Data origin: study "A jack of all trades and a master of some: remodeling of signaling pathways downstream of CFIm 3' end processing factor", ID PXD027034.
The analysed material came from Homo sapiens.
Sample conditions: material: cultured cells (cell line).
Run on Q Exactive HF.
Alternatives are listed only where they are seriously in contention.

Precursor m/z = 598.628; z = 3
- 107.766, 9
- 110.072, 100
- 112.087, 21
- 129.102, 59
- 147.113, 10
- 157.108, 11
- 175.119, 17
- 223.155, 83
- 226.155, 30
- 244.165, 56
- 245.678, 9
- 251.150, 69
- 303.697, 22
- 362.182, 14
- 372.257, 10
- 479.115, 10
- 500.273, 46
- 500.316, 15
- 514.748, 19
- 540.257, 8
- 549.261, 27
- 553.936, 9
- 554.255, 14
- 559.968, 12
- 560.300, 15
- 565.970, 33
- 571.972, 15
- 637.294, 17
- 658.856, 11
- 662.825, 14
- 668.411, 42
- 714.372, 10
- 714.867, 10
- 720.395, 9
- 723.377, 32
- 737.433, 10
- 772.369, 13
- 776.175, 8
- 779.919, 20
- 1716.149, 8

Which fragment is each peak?
110.07 -> imm(H); 129.10 -> y(1)-18; 147.11 -> y(1); 223.16 -> a(2); 226.16 -> y(2)-18; 244.17 -> y(2); 251.15 -> b(2); 362.18 -> b(3)-18; 372.26 -> y(3); 500.32 -> y(4); 514.75 -> b(10)-98^2; 565.97 -> precursor-98^3; 637.29 -> b(6); 658.86 -> y(13)-98^2; 662.83 -> b(13)-98^2; 668.41 -> y(6); 723.38 -> y(14)-98^2; 737.43 -> y(7)-98; 772.37 -> y(14)^2; 779.92 -> y(15)-98^2

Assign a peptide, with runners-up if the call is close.
HLEAADKGHS[Phospho]PAQKPK
Confidence: 0.99

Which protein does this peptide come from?
Zinc finger protein 638 (ZNF638, Q14966), residues 596 to 611.

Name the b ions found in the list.
b2 and b6.